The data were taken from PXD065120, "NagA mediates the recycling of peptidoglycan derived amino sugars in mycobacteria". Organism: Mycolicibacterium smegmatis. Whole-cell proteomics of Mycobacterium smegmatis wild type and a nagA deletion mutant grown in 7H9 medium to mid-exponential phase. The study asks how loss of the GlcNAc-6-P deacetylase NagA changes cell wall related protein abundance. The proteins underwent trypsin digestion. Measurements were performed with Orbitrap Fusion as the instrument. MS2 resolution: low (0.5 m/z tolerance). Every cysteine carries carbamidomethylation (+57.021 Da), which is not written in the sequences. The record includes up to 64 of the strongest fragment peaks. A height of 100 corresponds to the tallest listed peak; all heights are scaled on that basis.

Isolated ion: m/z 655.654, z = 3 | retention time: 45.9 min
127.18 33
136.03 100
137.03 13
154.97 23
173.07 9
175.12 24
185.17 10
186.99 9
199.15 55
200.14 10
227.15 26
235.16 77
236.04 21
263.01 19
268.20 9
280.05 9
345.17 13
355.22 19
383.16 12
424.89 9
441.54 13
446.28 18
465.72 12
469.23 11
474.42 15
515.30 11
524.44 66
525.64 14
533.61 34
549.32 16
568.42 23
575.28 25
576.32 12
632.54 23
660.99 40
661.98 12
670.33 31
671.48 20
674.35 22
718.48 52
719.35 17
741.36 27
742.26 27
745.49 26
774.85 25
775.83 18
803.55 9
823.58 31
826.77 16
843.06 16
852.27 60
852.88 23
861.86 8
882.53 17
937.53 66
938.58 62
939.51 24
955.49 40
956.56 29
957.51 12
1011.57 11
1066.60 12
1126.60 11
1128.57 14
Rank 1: YVGPIDGHDEHAVESALR - 0.99
Elemental formula: C85H129N25O29
Intensity explained: 39%
Backbone bonds with an ion: 14 of 17
Measured neutral mass: 1963.940 Da
Assignments: imm. Y 136.03 | y1 175.12 | a2 235.16 | b2 263.01 | y4 446.28 | y16^3 568.42 | y5 575.28 | y5 13C 576.32 | y11^2 632.54 | y12^2 660.99 | y6 674.35 | y13^2 718.48 | y7 745.49 | y14^2 774.85 | y15^2 823.58 | y16^2 852.27 | y8 882.53 | y9 1011.57 | y10 1126.60